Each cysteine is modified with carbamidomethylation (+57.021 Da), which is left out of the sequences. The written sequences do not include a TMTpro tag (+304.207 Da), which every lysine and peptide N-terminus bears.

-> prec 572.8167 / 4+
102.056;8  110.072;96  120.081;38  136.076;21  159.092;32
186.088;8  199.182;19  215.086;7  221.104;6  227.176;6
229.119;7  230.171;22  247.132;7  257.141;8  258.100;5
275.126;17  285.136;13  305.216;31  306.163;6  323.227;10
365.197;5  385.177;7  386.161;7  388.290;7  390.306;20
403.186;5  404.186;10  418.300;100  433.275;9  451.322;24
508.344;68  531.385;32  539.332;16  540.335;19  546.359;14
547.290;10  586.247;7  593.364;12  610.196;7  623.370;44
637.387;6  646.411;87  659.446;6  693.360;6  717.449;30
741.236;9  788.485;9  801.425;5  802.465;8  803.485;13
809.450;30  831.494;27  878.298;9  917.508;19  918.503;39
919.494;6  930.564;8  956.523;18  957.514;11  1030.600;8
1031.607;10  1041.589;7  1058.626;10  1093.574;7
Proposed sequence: LIDANVQHHFWDGK (confidence 99%)
Chemical formula: C93[13C]14H160N24[15N]4O27 | Matched intensity: 68% | Backbone bonds with an ion: 13 of 13 | Protein: Scrapie-responsive protein 1 (Scrg1, O88745) | Measured neutral mass: 2287.238 Da | Order not fixed by the main ion series: none
Interpreted peaks:
110.072  imm. H
120.081  imm. F
159.092  imm. W
186.088  internal AN
229.119  internal ID
247.132  internal HH-CO
257.141  internal HF-CO
275.126  internal HH
285.136  internal HF
305.216  intact tag
365.197  y6+++
390.306  a1+
403.186  internal QHH
418.300  b1+
451.322  y1+
508.344  y2+
531.385  b2+
547.290  y6++
586.247  internal HFWD
623.370  y3+
646.411  b3+
717.449  b4+
809.450  y4+
831.494  b5+
930.564  b6+
956.523  y5+
1041.589  b7-NH3+
1058.626  b7+
1093.574  y6+

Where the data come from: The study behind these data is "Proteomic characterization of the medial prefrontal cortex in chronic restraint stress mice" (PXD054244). Organism of origin: Mus musculus. Sample conditions: material: medial prefrontal cortex. Digest: trypsin. Data acquired on Orbitrap Fusion Lumos.